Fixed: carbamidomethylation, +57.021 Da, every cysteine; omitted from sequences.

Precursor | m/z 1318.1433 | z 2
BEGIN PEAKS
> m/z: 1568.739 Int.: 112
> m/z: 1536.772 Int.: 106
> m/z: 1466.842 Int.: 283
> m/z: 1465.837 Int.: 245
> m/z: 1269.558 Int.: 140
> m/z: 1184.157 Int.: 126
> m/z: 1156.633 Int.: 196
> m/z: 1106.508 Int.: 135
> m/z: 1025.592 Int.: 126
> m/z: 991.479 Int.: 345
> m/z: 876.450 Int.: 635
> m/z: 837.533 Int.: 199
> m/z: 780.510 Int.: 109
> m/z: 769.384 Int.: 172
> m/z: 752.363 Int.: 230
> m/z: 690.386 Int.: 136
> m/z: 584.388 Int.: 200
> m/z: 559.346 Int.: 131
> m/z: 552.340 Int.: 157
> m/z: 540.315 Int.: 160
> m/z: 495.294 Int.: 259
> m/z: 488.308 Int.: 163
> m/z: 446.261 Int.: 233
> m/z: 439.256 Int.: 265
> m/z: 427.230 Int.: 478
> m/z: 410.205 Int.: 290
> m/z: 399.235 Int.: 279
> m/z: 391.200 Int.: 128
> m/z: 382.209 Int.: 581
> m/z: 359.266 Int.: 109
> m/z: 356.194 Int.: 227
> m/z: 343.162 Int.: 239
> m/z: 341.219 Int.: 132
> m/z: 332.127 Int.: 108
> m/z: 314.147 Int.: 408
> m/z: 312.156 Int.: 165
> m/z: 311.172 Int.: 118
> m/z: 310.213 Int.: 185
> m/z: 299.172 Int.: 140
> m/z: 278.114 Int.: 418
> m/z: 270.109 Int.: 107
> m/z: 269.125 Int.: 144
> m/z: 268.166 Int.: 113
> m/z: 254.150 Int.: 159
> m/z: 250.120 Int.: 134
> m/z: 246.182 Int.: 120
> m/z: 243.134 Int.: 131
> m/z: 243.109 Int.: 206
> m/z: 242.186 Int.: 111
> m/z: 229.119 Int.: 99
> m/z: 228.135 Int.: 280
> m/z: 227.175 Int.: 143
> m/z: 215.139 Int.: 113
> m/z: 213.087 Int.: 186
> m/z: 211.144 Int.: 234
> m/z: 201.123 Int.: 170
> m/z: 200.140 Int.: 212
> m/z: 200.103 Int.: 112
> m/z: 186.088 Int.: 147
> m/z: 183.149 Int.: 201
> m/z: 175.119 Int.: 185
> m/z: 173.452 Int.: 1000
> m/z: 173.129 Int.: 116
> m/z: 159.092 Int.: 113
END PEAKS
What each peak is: 159.092 = Imm-W, 200.103 = b3, 243.109 = int(GAN), 246.182 = y2, 299.172 = int(ANI), 314.147 = b4, 332.127 = int(EMA), 341.219 = int(NII), 343.162 = int(IND), 356.194 = int(GANI), 359.266 = y3, 399.235 = a5, 410.205 = b5-NH3, 427.230 = b5, 488.308 = y4, 540.315 = b6, 559.346 = y5, 690.386 = y6, 752.363 = b8-NH3, 769.384 = b8, 876.450 = y8, 991.479 = y9, 1106.508 = y10, 1269.558 = y11
Putative IDs:
1. AGANIINDIWGLQYDN[Deamidated]GEMAELVK [99%]
PTMs: deamidation on N16 | Calculated mass: 2634.2636 Da | Precursor mass error: +3.2 ppm | Matched intensity: 39% | Cleavages seen: 14 of 23 | Protein: Dihydropteroate synthase (folP, D5RF44) | Measured neutral mass: 2634.272 Da | Stretches of unproven order: A1-A3, N7-D8, I9-Q13, G17-E18, V23-K24

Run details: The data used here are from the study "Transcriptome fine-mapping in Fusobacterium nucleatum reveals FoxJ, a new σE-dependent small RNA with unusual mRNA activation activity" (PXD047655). The biological material was derived from Fusobacterium nucleatum subsp. nucleatum ATCC 23726. For digestion, trypsin was used. Instrument: Orbitrap Fusion; fragmentation: HCD.